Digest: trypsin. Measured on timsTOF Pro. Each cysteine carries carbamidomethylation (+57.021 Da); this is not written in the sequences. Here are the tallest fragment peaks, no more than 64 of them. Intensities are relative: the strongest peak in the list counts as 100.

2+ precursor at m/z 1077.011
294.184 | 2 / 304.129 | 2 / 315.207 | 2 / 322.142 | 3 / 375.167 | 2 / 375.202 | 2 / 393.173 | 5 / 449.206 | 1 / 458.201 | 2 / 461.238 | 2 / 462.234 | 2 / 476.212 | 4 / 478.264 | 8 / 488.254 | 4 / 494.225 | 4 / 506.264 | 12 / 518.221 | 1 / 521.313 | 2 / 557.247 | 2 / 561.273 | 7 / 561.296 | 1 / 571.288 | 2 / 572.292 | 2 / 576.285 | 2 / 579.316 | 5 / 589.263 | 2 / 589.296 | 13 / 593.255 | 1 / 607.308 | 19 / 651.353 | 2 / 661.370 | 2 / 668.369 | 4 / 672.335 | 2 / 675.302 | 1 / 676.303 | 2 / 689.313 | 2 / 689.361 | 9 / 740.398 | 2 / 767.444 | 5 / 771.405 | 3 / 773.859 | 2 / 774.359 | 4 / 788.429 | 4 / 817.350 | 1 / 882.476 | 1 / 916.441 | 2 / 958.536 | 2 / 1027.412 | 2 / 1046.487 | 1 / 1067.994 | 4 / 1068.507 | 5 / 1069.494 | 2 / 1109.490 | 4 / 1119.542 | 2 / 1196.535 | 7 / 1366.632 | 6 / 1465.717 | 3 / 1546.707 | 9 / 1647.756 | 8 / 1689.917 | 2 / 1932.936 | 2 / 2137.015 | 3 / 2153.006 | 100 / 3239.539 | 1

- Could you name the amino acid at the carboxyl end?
  K = lysine.

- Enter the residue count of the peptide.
  Residue count: 19.

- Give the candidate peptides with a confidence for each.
  YGTAITPDDSSYDVFNLFK
Reliability: confident

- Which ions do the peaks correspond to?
  2153.006 p; 607.308 b(6); 589.296 b(6)-H2O; 506.264 b(5); 1546.707 y(13); 1647.756 y(14); 478.264 a(5); 393.173 b(4); 1068.507 p-NH3^2; 767.444 y(6); 579.316 a(6); 476.212 int(DVFN); 774.359 y(13)^2 M+1; 668.369 y(5); 488.254 b(5)-H2O; 1067.994 p-H2O^2; 322.142 b(3); 375.167 b(4)-H2O; 773.859 y(13)^2; 375.202 int(FNL); 294.184 y(2); 521.313 y(4); 916.441 y(16)^2; 1932.936 y(17); 651.353 y(5)-NH3; 304.129 b(3)-H2O; 882.476 y(7)